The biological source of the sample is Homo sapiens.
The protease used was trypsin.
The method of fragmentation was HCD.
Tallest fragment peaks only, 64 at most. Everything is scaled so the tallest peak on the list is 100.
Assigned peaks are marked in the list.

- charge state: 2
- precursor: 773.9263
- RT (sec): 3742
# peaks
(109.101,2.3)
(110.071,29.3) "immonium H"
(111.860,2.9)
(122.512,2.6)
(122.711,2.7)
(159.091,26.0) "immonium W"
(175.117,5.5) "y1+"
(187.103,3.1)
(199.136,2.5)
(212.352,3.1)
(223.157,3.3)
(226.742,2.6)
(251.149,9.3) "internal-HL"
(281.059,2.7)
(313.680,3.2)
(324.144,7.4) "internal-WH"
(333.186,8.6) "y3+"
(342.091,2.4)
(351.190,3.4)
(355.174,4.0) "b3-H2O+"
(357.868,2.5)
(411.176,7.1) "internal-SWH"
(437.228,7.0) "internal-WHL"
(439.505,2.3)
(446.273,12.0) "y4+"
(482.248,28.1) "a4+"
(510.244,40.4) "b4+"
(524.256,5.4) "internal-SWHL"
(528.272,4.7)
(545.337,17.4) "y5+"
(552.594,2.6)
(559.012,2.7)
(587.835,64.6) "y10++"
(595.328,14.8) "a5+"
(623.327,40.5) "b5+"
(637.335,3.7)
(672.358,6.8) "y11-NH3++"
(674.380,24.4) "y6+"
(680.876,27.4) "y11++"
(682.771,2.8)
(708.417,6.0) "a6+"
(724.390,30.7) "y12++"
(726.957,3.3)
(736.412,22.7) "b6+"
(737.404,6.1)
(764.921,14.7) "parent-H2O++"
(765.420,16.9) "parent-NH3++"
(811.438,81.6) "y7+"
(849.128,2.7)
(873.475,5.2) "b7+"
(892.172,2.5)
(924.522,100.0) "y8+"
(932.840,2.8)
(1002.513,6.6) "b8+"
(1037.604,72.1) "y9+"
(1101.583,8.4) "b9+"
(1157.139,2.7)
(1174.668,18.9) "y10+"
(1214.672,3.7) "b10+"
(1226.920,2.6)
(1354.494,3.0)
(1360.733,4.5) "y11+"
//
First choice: VSWHLLHEVLTGR (prob. 99%)
Mods: none
Calculated monoisotopic mass: 1545.8416 Da
From protein: Protein argonaute-3 (AGO3, Q9H9G7)
Position in protein: 131-143
Protein's organism: Homo sapiens
Residues whose order the peaks leave open: T11-G12